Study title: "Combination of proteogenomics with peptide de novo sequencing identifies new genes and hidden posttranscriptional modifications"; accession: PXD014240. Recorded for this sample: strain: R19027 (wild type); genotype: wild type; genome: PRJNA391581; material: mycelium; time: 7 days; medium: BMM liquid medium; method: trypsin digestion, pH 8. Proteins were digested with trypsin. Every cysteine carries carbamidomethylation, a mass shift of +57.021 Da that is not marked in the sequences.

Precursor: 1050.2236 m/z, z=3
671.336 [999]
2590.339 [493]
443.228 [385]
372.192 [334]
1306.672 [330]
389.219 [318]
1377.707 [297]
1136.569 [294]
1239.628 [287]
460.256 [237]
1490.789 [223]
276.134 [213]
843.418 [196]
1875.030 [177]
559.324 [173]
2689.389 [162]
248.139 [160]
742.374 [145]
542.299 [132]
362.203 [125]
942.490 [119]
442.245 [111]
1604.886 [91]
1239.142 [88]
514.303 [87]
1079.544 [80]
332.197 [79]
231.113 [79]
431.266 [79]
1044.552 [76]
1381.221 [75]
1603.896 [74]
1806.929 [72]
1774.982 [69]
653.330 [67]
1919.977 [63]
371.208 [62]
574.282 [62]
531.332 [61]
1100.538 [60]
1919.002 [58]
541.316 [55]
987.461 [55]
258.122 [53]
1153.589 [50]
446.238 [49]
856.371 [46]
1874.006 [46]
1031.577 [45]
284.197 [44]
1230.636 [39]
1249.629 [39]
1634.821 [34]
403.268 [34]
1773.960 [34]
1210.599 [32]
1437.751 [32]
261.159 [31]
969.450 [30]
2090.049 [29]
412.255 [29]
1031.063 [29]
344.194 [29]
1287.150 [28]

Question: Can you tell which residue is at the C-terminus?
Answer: K, lysine.

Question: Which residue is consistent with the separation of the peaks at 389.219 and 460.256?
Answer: The distance between the peaks is 71.037, which fits the residue mass of alanine (A), 71.037.

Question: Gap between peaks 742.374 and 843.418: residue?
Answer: Gap: 101.044 | Match: threonine (T) | Residue mass: 101.048

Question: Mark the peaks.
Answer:
y3 +SQK 362.203
y5 +PD 574.282
y6 +P 671.336
y7 +A 742.374
y8 +T 843.418
y9 +V 942.490
y10 +H 1079.544
y11 +G 1136.569
y13 +GI 1306.672
y14 +A 1377.707
y15 +L 1490.789
y16 +L 1603.896
y18 +GL 1773.960
y19 +T 1875.030
y21++ +SV 1031.063
y24++ +DED 1210.599
y25++ +G 1239.142
y26 +I 2590.339
y27 +V 2689.389
b2 +QF 276.134
b3 +L 389.219
b4 +A 460.256
b5 +V 559.324
b29++ 1437.751
y3-H2O 344.194
y6-H2O 653.330
y26-NH3++ 1287.150
b2-H2O 258.122
b3-H2O 371.208
b3-NH3 372.192
b4-H2O 442.245
b4-NH3 443.228
b5-H2O 541.316
b5-NH3 542.299
a2 248.139
a5 531.332
p-NH3+++ 1044.552
internal FL 261.159
internal LAV 284.197
internal FLA 332.197
internal FLAV 431.266
y16 M+1 1604.886

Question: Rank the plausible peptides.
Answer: QFLAVIGDEDSVTGLLLAGIGHVTAPPDSQK (99%)